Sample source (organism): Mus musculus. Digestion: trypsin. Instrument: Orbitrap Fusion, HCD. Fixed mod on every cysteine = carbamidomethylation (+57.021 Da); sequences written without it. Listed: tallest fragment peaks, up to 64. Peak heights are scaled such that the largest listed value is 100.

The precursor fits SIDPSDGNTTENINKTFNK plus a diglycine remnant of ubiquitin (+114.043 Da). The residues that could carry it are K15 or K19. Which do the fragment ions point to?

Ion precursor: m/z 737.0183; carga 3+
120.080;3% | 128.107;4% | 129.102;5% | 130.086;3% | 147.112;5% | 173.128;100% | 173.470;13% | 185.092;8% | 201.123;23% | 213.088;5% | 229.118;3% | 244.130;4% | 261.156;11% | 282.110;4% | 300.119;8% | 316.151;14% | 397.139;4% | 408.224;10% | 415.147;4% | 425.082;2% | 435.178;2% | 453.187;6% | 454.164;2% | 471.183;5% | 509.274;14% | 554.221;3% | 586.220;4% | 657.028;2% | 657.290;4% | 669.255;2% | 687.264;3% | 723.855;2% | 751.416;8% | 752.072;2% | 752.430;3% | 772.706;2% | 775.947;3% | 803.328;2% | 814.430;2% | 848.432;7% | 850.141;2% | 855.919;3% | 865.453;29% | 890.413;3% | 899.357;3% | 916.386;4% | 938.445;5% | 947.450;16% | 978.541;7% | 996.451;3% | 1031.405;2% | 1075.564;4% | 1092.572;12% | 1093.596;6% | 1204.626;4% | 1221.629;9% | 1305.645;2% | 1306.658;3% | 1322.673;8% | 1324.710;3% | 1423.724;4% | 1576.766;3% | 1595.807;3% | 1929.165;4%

Judged by y1 at 147.112, y3 at 408.224 and y4 at 509.274, the fit is to K15 and not to K19. The site of modification is K15; the peptide is SIDPSDGNTTENINK[GG]TFNK.

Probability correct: 99%
Labelled peaks:
120.080	F immonium
129.102	y1-18
130.086	y1-17
147.112	y1
173.128	a2
185.092	internal PS
201.123	b2
213.088	internal DP
229.118	internal ID
244.130	y2-17
261.156	y2
282.110	internal DPS-18
300.119	internal DPS
316.151	b3
408.224	y3
415.147	internal DPSD
471.183	internal PSDGN
509.274	y4
751.416	y5
848.432	y6-17
865.453	y6
890.413	y15-17^2
938.445	y16-18^2
947.450	y16^2
978.541	y7
996.451	y17-17^2
1075.564	y8-17
1092.572	y8
1221.629	y9
1305.645	y10-17
1306.658	y10-17 isotope
1322.673	y10
1423.724	y11
1576.766	y13-18